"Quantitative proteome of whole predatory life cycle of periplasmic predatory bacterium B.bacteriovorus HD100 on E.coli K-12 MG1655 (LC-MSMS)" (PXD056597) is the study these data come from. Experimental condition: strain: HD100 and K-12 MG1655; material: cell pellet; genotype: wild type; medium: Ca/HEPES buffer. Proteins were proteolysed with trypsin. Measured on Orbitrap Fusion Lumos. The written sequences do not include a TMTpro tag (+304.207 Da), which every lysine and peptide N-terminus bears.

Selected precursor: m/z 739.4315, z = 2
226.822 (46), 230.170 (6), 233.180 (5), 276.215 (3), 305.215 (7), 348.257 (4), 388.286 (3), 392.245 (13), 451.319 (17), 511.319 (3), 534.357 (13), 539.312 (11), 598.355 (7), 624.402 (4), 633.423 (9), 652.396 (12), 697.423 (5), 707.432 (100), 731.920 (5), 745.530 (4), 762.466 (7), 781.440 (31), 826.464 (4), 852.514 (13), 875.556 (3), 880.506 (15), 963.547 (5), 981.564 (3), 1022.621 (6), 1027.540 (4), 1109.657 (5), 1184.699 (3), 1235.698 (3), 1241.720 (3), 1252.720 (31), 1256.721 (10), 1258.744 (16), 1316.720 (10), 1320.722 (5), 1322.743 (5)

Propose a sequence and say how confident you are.
SFLEVM(ox)K
Reliability: secure, 99%

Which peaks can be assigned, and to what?
451.319 (y_1), 598.355 (y_2), 697.423 (y_3), 826.464 (y_4), 392.245 (b_1), 539.312 (b_2), 652.396 (b_3), 781.440 (b_4), 880.506 (b_5), 1027.540 (b_6), 534.357 (y_2-CH4SO), 633.423 (y_3-CH4SO), 762.466 (y_4-CH4SO), 1022.621 (y_6-CH4SO), 963.547 (b_6-CH4SO), 511.319 (a_2), 624.402 (a_3), 852.514 (a_5), 707.432 (p-CH4SO^2), 305.215 (tag ion)

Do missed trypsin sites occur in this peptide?
No missed sites.

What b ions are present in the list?
b1, b2, b3, b4, b5 and b6.

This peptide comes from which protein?
Microtubule binding protein (Bd1167, Q6MNS1), residues 482 to 488.